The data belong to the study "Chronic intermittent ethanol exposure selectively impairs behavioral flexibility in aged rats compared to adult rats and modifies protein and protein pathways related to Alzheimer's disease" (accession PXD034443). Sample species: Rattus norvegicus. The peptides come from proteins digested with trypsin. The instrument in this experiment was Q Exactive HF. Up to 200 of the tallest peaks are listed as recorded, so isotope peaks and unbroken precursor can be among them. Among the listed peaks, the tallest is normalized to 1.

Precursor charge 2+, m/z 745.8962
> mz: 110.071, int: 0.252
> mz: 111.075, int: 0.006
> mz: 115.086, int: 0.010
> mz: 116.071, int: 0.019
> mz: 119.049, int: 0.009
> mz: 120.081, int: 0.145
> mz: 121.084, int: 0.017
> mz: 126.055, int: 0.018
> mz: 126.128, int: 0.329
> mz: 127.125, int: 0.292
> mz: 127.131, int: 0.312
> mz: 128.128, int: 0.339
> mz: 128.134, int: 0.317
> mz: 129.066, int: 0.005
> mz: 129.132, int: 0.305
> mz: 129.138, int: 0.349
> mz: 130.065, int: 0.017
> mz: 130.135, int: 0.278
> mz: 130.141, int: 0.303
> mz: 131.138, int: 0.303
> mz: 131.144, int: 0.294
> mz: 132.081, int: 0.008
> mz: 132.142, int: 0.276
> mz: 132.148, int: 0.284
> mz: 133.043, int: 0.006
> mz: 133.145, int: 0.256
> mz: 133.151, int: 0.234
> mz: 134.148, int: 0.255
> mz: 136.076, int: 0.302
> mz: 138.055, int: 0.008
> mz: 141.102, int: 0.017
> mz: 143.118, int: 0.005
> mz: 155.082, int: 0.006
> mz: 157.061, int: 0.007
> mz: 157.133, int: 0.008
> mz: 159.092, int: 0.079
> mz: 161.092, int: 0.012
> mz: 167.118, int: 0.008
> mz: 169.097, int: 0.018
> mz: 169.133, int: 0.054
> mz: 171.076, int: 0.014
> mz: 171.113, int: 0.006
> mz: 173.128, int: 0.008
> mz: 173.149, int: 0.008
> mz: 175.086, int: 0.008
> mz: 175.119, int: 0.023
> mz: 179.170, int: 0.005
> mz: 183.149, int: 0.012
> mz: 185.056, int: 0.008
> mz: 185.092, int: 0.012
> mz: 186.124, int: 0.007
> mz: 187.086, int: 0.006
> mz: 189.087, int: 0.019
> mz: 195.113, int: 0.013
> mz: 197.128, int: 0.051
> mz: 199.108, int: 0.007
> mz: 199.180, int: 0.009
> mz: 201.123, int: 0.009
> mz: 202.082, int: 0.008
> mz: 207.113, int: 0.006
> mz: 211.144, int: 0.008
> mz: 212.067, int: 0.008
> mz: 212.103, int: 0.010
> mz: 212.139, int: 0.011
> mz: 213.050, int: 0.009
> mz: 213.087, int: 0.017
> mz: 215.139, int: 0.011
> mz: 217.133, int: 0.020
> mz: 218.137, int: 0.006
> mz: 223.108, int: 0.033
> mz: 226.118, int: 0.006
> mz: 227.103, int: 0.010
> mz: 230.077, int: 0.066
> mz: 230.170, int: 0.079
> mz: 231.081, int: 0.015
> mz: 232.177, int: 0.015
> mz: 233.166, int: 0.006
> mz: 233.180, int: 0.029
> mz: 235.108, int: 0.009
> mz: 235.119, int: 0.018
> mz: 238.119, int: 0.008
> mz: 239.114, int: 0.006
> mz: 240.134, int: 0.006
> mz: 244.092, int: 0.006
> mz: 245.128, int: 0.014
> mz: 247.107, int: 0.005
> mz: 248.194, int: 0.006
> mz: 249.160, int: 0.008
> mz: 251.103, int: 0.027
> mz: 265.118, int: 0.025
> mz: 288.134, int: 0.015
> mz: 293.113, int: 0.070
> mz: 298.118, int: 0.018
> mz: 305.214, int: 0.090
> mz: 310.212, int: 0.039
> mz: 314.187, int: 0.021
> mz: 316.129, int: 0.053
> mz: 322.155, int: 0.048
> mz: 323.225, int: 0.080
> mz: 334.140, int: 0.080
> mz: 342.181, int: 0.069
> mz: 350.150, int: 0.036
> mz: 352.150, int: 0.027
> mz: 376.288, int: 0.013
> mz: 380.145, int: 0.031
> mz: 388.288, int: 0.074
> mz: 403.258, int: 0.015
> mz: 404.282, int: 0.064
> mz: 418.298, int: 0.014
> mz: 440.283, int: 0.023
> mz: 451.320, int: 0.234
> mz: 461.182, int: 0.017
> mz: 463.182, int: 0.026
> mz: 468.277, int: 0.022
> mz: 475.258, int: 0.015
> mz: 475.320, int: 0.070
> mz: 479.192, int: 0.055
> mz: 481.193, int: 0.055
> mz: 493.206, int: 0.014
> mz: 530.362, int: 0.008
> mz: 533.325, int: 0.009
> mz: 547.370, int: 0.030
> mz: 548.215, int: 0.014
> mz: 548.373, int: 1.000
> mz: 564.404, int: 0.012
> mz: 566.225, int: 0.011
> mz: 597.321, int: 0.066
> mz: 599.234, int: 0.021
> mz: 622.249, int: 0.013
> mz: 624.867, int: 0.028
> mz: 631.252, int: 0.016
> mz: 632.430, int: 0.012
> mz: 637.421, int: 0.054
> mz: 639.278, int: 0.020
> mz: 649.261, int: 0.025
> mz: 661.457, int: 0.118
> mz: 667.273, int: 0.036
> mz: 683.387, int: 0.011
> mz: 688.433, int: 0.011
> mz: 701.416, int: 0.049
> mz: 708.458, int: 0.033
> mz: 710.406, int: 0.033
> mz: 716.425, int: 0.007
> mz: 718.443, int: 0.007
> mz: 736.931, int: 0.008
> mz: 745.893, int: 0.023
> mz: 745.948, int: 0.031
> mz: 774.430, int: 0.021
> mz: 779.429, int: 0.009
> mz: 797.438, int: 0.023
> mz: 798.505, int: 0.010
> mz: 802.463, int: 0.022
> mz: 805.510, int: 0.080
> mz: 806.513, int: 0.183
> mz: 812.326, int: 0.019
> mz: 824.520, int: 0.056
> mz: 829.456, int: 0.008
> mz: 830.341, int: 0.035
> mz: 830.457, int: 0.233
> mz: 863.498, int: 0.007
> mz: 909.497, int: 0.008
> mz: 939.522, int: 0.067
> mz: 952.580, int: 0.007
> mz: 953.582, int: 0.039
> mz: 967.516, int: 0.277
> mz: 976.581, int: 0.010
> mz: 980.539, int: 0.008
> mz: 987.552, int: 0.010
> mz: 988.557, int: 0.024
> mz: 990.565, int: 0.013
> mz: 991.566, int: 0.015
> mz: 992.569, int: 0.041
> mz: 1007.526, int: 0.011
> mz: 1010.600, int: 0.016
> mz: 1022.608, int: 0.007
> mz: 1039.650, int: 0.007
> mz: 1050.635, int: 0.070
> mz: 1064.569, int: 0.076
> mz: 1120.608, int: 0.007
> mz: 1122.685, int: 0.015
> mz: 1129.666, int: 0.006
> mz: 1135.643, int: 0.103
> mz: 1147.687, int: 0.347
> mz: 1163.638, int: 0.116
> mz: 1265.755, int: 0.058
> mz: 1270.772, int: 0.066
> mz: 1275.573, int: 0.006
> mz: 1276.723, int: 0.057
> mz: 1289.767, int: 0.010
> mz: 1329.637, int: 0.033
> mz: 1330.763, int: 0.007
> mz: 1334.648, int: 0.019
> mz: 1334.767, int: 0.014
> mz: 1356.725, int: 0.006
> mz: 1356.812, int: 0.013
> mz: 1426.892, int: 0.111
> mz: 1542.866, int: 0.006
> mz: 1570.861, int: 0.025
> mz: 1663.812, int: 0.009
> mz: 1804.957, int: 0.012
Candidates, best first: {"TSYEWYIPK[TMTpro]": "almost certain"}
Mods: a TMTpro tag on K9
Precursor error: +0.1 ppm
Backbone bonds with an ion: 7 of 8
Protein's organism: Rattus norvegicus
Order taken from the database: T1-S2
Explained peaks:
m/z 126.128: reporter ion
m/z 127.125: reporter ion
m/z 127.131: reporter ion
m/z 128.128: reporter ion
m/z 128.134: reporter ion
m/z 129.132: reporter ion
m/z 129.138: reporter ion
m/z 130.135: reporter ion
m/z 130.141: reporter ion
m/z 131.138: reporter ion
m/z 131.144: reporter ion
m/z 132.142: reporter ion
m/z 132.148: reporter ion
m/z 133.145: reporter ion
m/z 133.151: reporter ion
m/z 134.148: reporter ion
m/z 136.076: Y immonium
m/z 159.092: W immonium
m/z 161.092: a(2)
m/z 171.076: b(2)-H2O
m/z 189.087: b(2)
m/z 305.214: intact tag
m/z 334.140: b(3)-H2O
m/z 352.150: b(3)
m/z 380.145: int. SYE
m/z 451.320: y(1)
m/z 461.182: int. YEW-H2O
m/z 463.182: b(4)-H2O
m/z 479.192: int. YEW
m/z 481.193: b(4)
m/z 530.362: y(2)-H2O
m/z 548.373: y(2)
m/z 566.225: int. SYEW
m/z 639.278: a(5)
m/z 649.261: b(5)-H2O
m/z 661.457: y(3)
m/z 667.273: b(5)
m/z 745.893: precursor^2+
m/z 806.513: y(4)-H2O
m/z 812.326: b(6)-H2O
m/z 824.520: y(4)
m/z 830.341: b(6)
m/z 1010.600: y(5)